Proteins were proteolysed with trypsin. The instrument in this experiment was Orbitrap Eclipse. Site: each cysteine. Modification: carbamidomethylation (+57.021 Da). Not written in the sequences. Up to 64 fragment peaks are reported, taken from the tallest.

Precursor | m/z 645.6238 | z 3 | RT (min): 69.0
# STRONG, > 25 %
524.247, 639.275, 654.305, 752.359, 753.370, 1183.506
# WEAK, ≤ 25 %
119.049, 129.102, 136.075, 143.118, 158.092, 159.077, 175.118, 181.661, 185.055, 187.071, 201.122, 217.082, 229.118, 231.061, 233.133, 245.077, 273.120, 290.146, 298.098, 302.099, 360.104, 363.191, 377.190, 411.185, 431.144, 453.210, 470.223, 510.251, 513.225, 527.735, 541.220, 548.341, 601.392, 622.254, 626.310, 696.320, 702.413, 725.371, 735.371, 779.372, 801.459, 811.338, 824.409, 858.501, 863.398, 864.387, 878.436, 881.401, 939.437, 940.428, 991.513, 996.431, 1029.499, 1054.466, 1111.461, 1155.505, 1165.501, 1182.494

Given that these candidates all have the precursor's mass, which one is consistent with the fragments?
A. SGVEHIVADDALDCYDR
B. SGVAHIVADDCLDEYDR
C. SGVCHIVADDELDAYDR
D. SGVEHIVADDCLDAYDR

Candidate C, SGVCHIVADDELDAYDR. For the b and y ions, the match counts are 3 for A, 3 for B, 20 for C and 7 for D.

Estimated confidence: 0.99
Identified fragments: 136.075 (imm. Y); 158.092 (y1-17); 159.077 (int AD-28); 175.118 (y1); 187.071 (int AD); 201.122 (int LD-28); 217.082 (int DE-28); 229.118 (int LD); 231.061 (int DD); 245.077 (int DE); 273.120 (y2-17); 290.146 (y2); 298.098 (int CH); 302.099 (int ADD); 360.104 (int DDE); 377.190 (b7^2); 411.185 (int CHI); 431.144 (int ADDE); 453.210 (y3); 470.223 (b9^2); 510.251 (int VCHI); 513.225 (a5); 524.247 (y4); 527.735 (b10^2); 541.220 (b5); 622.254 (y5-17); 626.310 (a6); 639.275 (y5); 654.305 (b6); 752.359 (y6); 753.370 (b7); 824.409 (b8); 863.398 (y7-18); 881.401 (y7); 939.437 (b9); 996.431 (y8); 1054.466 (b10); 1111.461 (y9); 1155.505 (a11); 1165.501 (b11-18); 1182.494 (y10); 1183.506 (b11)